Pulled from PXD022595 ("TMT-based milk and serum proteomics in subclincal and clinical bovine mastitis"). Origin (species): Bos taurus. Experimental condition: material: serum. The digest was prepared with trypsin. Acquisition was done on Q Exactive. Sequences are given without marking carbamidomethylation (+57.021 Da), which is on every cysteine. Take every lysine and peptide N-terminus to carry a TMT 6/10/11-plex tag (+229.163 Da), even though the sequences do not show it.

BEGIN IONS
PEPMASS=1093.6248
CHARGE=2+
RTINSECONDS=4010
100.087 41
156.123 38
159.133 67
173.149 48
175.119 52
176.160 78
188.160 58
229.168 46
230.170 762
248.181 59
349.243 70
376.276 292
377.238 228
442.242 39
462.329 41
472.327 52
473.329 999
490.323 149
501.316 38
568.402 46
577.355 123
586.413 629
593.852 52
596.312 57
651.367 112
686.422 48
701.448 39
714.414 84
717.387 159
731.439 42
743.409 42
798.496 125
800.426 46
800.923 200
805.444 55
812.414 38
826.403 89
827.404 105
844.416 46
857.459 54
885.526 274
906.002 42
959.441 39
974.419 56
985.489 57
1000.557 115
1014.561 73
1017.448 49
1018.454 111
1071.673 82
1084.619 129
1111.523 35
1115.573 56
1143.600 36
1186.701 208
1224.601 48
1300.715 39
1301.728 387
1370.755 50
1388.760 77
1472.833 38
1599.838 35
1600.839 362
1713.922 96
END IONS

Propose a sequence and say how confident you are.
FLSHKDDSPDLPK [near certain, 99%]

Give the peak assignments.
230.170 (tag ion) | 349.243 (a1) | 376.276 (y1) | 377.238 (b1) | 462.329 (a2) | 473.329 (y2) | 490.323 (b2) | 568.402 (y3-H2O) | 577.355 (b3) | 586.413 (y3) | 593.852 (b6^2) | 651.367 (b7^2) | 686.422 (a4) | 714.414 (b4) | 743.409 (b9^2) | 798.496 (y5) | 800.923 (b10^2) | 857.459 (b11^2) | 885.526 (y6) | 1000.557 (y7) | 1071.673 (b5) | 1084.619 (prec-H2O^2) | 1115.573 (y8) | 1186.701 (b6) | 1301.728 (b7) | 1370.755 (b8-H2O) | 1388.760 (b8) | 1472.833 (y9) | 1600.839 (b10) | 1713.922 (b11)

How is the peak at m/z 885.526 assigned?
m/z 885.526, ion y6, the last 6 residues (SPDLPK), charge 1+.